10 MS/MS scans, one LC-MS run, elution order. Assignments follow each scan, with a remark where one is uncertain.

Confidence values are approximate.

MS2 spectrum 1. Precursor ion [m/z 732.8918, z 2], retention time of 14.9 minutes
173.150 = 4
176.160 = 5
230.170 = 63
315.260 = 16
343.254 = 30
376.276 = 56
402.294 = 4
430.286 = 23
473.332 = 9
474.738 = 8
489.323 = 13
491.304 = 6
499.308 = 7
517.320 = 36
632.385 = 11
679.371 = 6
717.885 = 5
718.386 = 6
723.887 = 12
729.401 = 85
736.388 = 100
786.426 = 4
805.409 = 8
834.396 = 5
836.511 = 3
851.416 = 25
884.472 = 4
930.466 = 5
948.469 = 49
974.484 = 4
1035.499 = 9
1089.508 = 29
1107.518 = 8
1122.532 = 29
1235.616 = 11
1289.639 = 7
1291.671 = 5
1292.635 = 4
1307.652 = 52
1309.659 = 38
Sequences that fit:
- [TMT6plex]-LSSPN[Deamidated]GGMDK[TMT6plex] | 99%
Chemical formula: C56[13C]8H107N13[15N]2O21S; Share of listed intensity explained: 78%; Residues whose order the peaks leave open: G7-M8
Peak labels:
y5 736.388
b5 729.401
tag ion 230.170
y1 376.276
y7 948.469
b3 517.320
b1 343.254
b9 1089.508
y9 1122.532
y6 851.416
b2 430.286
a1 315.260
a3 489.323
precursor-H2O 2+ 723.887
y8 1035.499
y7 2+ 474.738
b3-H2O 499.308
y4 679.371
y2 491.304
y6-NH3 834.396
y7-H2O 930.466
b6 786.426
a2 402.294
b8 974.484

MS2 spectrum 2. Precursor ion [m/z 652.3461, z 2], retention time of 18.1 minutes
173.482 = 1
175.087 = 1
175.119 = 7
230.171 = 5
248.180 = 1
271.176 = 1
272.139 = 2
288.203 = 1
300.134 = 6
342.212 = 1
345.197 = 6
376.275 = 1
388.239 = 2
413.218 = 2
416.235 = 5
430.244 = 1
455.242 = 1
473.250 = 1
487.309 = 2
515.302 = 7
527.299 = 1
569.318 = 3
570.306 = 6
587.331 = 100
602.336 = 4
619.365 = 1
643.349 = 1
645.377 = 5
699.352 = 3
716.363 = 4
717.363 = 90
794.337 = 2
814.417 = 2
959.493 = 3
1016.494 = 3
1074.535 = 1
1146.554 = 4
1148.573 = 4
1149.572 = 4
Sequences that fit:
- [TMT6plex]-DAVSDPW[Oxidation]IR | 90%
Chemical formula: C55[13C]4H91N14[15N]O18; Share of listed intensity explained: 88%; Residues whose order the peaks leave open: none
Peak labels:
y4 587.331
b5 717.363
y1 175.119
b3 515.302
int PW[Oxidation] 300.134
y4-NH3 570.306
b1 345.197
b2 416.235
tag ion 230.171
b4 602.336
y8 959.493
b5-H2O 699.352
y4-H2O 569.318
b7 1016.494
b6 814.417
a2 388.239
int PW[Oxidation]-CO 272.139
a3 487.309
int PW[Oxidation]I 413.218
y2 288.203
y2-NH3 271.176
y3-NH3 473.250

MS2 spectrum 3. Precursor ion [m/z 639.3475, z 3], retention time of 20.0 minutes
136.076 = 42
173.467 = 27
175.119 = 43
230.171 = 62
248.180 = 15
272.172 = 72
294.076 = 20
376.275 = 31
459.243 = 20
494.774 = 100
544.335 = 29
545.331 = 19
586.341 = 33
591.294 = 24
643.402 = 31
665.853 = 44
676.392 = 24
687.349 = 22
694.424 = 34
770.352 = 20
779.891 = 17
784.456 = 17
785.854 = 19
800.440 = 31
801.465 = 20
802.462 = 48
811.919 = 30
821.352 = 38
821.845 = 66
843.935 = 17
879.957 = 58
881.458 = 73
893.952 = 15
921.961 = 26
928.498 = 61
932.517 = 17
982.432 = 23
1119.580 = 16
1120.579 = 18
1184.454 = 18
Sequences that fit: unassigned

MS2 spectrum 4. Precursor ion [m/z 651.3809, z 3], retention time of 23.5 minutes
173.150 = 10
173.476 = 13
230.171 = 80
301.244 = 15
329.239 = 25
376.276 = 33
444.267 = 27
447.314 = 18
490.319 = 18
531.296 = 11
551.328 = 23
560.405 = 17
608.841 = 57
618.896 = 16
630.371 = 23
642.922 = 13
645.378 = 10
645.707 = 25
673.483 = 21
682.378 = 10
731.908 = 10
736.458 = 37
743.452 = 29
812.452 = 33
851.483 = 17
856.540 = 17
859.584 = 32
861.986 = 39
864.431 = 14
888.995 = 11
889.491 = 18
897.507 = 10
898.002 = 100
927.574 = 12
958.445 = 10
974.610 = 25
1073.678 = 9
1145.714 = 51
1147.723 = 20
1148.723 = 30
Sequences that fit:
- [TMT6plex]-VGWK[TMT6plex]D[Carbamidomethyl]DFVNK[TMT6plex] | 70%
Peak labels:
tag ion 230.171
b6 2+ 608.841
y4 736.458
y9 2+ 812.452
y1 376.276
precursor-NH3 3+ 645.707
b1 329.239
b5 2+ 551.328
y2 490.319
y5 851.483
a1 301.244
b7 2+ 682.378
precursor-H2O 3+ 645.378
b8 2+ 731.908

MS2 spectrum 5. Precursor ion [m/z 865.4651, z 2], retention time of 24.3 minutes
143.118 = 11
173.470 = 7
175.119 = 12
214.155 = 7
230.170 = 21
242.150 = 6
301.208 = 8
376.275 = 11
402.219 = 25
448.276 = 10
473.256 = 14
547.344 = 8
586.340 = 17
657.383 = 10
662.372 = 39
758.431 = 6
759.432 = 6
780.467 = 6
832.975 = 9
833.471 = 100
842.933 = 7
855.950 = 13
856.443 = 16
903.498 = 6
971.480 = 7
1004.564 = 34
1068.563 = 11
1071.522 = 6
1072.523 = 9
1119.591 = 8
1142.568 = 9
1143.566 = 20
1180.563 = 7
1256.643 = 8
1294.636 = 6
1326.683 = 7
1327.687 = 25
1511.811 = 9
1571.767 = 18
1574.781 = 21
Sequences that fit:
- [TMT6plex]-AFVDPTM[Dioxidation]M[Oxidation]ALK[TMT6plex] | 85%
Chemical formula: C71[13C]8H130N14[15N]2O22S2; Share of listed intensity explained: 43%; Residues whose order the peaks leave open: P5-L10
Peak labels:
precursor-CH4SO 2+ 833.471
b4 662.372
y7-CH4SO 1004.564
tag ion 230.170
y1 376.275
y7 1068.563
b2 448.276
b3 547.344
y8-CH4SO 1119.591
b1 301.208

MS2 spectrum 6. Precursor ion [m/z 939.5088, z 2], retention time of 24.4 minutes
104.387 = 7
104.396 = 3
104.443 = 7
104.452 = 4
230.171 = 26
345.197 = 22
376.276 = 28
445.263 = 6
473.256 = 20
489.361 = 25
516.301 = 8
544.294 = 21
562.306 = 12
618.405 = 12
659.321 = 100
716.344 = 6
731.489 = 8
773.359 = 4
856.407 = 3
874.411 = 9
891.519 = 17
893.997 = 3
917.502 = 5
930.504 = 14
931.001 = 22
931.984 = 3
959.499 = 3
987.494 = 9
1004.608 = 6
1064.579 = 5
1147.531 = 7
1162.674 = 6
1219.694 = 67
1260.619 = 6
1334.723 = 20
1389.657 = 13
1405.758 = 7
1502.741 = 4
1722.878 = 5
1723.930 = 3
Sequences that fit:
- [TMT6plex]-DQAN[Deamidated]GGTIC[Carbamidomethyl]LELK[TMT6plex] | 99%
Chemical formula: C74[13C]8H138N18[15N]2O27S; Share of listed intensity explained: 90%; Residues whose order the peaks leave open: none
Peak labels:
b4 659.321
y9 1219.694
y1 376.276
tag ion 230.171
y2 489.361
b1 345.197
precursor-NH3 2+ 931.001
b3 544.294
b2 473.256
y10 1334.723
y5 891.519
precursor-H2O 2+ 930.504
b11 1389.657
y3 618.405
b8 987.494
b7 874.411
y4 731.489
a3 516.301
y11 1405.758
b9 1147.531
b10 1260.619
y6 1004.608
a2 445.263
y8 1162.674
b5 716.344
b6 773.359
b12 1502.741
a8 959.499
b7-H2O 856.407

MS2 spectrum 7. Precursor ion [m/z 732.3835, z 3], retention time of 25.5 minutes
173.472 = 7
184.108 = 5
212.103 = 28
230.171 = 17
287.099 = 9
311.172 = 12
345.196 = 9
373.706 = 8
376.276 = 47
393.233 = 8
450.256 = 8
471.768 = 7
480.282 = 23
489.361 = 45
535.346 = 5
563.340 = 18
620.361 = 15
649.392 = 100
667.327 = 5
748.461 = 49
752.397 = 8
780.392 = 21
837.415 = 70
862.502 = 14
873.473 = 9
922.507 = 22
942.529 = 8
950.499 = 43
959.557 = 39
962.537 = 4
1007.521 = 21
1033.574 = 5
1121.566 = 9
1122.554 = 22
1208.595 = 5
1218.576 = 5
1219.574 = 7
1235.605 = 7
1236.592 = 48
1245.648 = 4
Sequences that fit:
- [TMT6plex]-YGLGC[Carbamidomethyl]GIGNN[Deamidated]PNVC[Carbamidomethyl]LK[TMT6plex] | 60%
- [TMT6plex]-YGLGC[Carbamidomethyl]GIGN[Deamidated]NPNVC[Carbamidomethyl]LK[TMT6plex] | 40%
The peaks do not settle the modification site.
Peak labels (top candidate):
y3 649.392
b6 837.415
y4 748.461
b10 1236.592
y1 376.276
y2 489.361
b7 950.499
y6 959.557
int PN 212.103
y6 2+ 480.282
a7 922.507
b5 780.392
b8 1007.521
b3 563.340
tag ion 230.171
b4 620.361
y5 862.502
int PNV 311.172
b9 1121.566
int GNN[Deamidated] 287.099
y6-NH3 942.529
a5 752.397
b1 393.233
b2 450.256
b10-NH3 1219.574
y6-NH3 2+ 471.768
b10-H2O 1218.576
a10 1208.595
int PN-CO 184.108
a3 535.346
y9 1245.648

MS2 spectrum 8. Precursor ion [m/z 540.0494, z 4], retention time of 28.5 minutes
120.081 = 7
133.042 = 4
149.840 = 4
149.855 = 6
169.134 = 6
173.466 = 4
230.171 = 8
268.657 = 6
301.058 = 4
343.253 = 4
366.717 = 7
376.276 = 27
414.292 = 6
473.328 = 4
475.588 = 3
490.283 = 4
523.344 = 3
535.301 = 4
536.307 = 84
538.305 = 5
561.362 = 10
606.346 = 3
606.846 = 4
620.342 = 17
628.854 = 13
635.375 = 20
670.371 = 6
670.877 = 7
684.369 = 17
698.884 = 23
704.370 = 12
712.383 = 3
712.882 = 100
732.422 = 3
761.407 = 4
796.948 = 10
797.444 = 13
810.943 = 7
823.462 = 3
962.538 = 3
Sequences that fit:
- [TMT6plex]-LAFFDRPYQGPVC[Carbamidomethyl]K[TMT6plex] at M+1 | 99%
Chemical formula: C95[13C]8H156N22[15N]2O24S; Share of listed intensity explained: 75%; Residues whose order the peaks leave open: F4-D5, P7-Y8
Peak labels:
b10 2+ 712.882
y2 536.307
y1 376.276
y3 635.375
b8 2+ 620.342
b9 2+ 684.369
b10-NH3 2+ 704.370
b3 561.362
tag ion 230.171
immonium F 120.081
b12 2+ 810.943
y4 2+ 366.717
b2 414.292
y2 2+ 268.657
b11 2+ 761.407
precursor-H2O 4+ 535.301
immonium C(cam) 133.042
b1 343.253
b6 2+ 490.283
b5 823.462
y4 732.422
b6-NH3 962.538

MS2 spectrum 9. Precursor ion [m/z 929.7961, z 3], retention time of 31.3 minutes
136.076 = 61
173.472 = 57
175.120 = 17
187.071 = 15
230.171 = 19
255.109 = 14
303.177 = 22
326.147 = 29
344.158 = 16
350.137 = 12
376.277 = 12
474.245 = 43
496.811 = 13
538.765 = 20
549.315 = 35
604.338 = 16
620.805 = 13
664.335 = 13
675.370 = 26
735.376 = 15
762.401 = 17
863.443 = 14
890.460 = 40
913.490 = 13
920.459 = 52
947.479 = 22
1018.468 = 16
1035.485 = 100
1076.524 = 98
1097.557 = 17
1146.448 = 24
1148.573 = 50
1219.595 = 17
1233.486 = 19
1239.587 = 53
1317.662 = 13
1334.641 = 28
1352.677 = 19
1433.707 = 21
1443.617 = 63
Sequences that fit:
- [TMT6plex]-TIC[Carbamidomethyl]ASQGEYIVDALN[Deamidated]GQADFVGAR at M+2 | 90%
Chemical formula: C117[13C]4H190N31[15N]O41S; Share of listed intensity explained: 70%; Residues whose order the peaks leave open: T1-C3, F20-V21, G22-A23
Peak labels:
y10 1035.485
b8 1076.524
immonium Y 136.076
b9 1239.587
y9 920.459
y11 1148.573
b6 890.460
y5 549.315
y13 1334.641
b4 675.370
y3 303.177
b7 947.479
y14 1433.707
b10 1352.677
tag ion 230.171
y12 1219.595
b5 762.401
y1 175.120
b3 604.338
y10-NH3 1018.468
int ASQG 344.158
y7 735.376
int GE 187.071
y8 863.443
y6 664.335
int GEY 350.137

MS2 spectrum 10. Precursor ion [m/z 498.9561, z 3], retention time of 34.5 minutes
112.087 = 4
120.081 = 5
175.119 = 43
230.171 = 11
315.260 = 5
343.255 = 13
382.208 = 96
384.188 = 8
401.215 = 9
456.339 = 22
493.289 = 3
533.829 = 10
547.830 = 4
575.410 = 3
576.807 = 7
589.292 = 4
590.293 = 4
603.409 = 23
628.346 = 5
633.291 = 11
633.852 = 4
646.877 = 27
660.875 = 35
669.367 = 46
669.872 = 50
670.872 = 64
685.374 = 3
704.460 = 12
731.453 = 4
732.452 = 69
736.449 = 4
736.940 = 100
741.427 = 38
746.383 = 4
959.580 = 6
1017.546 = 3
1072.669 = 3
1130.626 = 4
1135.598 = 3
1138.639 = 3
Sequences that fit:
- [TMT6plex]-LLFELGGIPER with a sodium ion in place of a proton (+21.982 Da) (unlocalised) | 90%
Peak labels:
y1 175.119
y7 741.427
b3 603.409
b2 456.339
b1 343.255
tag ion 230.171
y3 401.215
y3-NH3 384.188
y10 2+ 576.807
a1 315.260
y6 628.346
immonium F 120.081
immonium R-NH3 112.087
a3 575.410

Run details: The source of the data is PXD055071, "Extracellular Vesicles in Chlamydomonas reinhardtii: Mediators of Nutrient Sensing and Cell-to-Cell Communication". The sample comes from Chlamydomonas reinhardtii. The peptides come from proteins digested with trypsin. Spectra were acquired by HCD fragmentation; the instrument was Orbitrap Fusion.